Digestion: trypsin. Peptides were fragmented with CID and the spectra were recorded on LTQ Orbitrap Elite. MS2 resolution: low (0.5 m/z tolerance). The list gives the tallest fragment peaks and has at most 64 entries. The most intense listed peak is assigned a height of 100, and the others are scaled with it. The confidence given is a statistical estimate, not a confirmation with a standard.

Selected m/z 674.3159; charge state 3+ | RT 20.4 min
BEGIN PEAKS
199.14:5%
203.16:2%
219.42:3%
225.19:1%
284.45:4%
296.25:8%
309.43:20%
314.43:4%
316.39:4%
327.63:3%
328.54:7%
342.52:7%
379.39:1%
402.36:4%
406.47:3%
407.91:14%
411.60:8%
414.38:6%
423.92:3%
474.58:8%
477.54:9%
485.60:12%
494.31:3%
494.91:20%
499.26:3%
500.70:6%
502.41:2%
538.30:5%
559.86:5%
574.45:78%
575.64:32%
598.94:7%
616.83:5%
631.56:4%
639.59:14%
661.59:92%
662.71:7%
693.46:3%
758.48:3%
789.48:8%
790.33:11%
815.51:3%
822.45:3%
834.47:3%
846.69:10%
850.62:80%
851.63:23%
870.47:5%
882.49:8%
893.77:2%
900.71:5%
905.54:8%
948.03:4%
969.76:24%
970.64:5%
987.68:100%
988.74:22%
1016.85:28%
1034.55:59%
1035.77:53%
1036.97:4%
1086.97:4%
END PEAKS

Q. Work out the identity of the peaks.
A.
mz,ion
477.54,y4
574.45,y5
661.59,y6
789.48,y7
987.68,y9
314.43,b3
639.59,b6
850.62,b8
474.58,b9++
1034.55,b10
969.76,y9-H2O
485.60,y9-H2O++
296.25,b3-H2O
575.64,y5 M+1
662.71,y6 M+1
851.63,b8 M+1
970.64,y9-H2O M+1
988.74,y9 M+1

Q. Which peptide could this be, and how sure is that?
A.
1. (ac)-SSPSHTPNPSPTQSPSQSR (secure)

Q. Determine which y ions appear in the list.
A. y4, y5, y6, y7 and y9.

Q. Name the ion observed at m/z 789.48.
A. Assignment for m/z 789.48: y7, i.e. the last 7 residues (QSPSQSR), charge 1+.

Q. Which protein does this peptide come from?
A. Alpha-N-acetylgalactosaminide alpha-2,6-sialyltransferase 2 (St6galnac2, C0J8I2), residues 2 to 20.

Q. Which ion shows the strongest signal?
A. The ion at m/z 987.68 is y9, corresponding to the last 9 residues (PTQSPSQSR), charge 1+.